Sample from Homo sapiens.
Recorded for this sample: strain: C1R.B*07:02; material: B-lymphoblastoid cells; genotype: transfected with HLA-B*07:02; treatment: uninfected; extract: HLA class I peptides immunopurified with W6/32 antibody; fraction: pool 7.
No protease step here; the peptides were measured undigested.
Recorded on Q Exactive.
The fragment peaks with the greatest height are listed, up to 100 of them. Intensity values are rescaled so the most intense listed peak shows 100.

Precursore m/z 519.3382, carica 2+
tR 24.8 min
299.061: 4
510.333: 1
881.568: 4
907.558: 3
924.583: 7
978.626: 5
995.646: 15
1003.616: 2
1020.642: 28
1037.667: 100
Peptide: RPRRVGIAL (low)
Peaks accounted for: 881.57 -> y8 | 510.33 -> prec-H2O 2+ | 1037.67 -> prec